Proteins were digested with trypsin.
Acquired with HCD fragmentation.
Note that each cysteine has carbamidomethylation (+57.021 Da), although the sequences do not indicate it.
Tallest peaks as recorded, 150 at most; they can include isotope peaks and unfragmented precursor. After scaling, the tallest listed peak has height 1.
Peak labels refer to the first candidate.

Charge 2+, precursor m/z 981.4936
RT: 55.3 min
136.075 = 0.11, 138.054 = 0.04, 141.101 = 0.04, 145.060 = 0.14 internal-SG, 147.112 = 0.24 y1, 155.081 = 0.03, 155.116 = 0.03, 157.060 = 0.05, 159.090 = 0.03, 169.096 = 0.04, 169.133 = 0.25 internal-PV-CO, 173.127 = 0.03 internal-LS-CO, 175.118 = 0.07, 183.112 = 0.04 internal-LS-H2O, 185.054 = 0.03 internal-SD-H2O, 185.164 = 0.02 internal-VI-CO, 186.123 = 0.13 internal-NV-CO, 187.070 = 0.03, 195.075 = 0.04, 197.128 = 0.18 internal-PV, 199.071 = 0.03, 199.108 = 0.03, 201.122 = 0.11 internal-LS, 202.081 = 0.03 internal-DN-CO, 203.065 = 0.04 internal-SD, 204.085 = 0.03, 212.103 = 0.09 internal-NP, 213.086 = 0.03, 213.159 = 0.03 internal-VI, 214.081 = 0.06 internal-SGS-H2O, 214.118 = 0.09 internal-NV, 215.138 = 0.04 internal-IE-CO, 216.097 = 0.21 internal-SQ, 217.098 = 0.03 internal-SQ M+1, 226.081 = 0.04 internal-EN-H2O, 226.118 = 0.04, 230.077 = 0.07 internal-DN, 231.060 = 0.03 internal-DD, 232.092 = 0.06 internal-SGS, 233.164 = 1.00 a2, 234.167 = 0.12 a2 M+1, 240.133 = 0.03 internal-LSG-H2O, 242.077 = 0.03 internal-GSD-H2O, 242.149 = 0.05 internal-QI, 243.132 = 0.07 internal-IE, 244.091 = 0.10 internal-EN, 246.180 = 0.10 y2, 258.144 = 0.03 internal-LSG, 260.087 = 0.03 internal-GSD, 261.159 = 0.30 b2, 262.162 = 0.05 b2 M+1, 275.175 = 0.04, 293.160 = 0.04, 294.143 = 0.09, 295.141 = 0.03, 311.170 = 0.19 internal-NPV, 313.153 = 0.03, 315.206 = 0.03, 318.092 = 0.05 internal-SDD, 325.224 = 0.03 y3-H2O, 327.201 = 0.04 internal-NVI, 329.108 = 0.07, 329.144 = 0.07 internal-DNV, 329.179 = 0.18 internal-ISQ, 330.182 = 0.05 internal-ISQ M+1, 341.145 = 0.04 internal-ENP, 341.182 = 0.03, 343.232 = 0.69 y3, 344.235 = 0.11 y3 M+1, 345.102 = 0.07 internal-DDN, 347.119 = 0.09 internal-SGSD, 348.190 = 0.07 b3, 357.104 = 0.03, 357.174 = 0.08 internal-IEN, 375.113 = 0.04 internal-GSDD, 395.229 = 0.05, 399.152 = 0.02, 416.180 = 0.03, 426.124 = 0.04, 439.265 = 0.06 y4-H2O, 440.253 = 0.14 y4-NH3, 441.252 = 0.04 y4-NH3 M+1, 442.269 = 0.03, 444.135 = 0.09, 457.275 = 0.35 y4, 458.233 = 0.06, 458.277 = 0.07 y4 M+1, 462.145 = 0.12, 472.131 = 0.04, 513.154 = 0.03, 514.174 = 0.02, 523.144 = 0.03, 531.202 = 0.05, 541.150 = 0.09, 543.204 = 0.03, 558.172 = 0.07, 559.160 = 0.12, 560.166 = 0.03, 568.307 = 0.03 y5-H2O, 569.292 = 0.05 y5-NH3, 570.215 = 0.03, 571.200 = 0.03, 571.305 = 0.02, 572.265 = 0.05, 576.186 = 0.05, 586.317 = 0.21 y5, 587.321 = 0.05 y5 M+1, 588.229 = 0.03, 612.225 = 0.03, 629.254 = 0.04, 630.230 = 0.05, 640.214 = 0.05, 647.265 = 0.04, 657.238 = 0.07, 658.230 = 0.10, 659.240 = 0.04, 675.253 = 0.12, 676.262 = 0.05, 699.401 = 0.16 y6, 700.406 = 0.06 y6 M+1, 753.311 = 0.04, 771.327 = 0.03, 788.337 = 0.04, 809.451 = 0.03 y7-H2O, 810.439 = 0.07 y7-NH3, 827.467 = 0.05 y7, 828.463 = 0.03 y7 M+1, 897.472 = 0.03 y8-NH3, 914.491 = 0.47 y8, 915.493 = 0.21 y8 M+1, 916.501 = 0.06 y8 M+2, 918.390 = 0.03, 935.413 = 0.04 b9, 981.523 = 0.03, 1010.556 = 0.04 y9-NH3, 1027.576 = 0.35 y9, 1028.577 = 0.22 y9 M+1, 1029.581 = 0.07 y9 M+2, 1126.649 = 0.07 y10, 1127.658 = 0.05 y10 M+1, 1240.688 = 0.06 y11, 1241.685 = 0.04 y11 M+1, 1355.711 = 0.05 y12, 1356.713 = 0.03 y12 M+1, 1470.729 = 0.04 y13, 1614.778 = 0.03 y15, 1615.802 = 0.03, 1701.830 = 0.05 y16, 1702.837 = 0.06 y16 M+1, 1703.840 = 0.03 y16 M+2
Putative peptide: FLSGSDDNVISQIENPVK (99%)
PTMs: none; Molecular formula: C85H136N22O31; Calculated mass: 1960.9742 Da; Matched intensity: 75%; Cleavages seen: 15 of 17; Neutral mass: 1960.973 Da; Peptide ends: one end was not made by the enzyme; Order not shown by the fragments: F1-L2, G4-S5